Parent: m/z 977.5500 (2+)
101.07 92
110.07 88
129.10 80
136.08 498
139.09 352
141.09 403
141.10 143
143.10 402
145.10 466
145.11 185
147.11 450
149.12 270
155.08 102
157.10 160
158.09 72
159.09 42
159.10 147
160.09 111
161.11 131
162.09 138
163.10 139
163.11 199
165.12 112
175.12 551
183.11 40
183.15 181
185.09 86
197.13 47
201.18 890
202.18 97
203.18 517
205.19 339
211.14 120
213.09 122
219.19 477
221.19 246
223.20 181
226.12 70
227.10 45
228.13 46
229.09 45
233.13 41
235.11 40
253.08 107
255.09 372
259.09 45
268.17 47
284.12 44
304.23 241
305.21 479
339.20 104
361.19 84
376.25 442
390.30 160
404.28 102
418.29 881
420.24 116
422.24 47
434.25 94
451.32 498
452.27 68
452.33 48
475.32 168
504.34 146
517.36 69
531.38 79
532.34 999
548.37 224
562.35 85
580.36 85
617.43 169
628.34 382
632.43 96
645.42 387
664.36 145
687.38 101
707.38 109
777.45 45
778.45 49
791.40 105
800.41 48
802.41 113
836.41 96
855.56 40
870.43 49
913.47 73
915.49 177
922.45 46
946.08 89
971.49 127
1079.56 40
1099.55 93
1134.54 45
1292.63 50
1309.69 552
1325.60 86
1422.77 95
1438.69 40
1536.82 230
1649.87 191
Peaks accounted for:
175.12	y1 +R
707.38	y6
870.43	y7 +Y
971.49	y8 +T
1099.55	y9 +Q
1309.69	y11 +PI
1422.77	y12 +L
1536.82	y13 +N
418.29	b1 +[iTRAQ8plex]-I
532.34	b2 +N
645.42	b3 +L
855.56	b5 +PI
158.09	y1-NH3
390.30	a1
504.34	a2
617.43	a3
339.20	internal PIQ
101.07	imm. Q
136.08	imm. Y
Ranked matches:
* [iTRAQ8plex]-INLPIQTYSALNFR 0.99
Modifications: an iTRAQ 8-plex tag on the N-terminus | Calculated mass: 1953.0991 Da | Precursor mass error: -7.0 ppm | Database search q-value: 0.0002 | Protein match: Desmin (DES, P17661) | Protein's organism: Homo sapiens | Residues whose order the peaks leave open: P4-I5, S9-F13

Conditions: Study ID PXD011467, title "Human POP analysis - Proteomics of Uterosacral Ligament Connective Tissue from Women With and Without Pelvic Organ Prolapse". The sample derives from Homo sapiens. Experimental condition: material: uterosacral ligament connective tissue. The digestion used trypsin. The instrument was Q Exactive.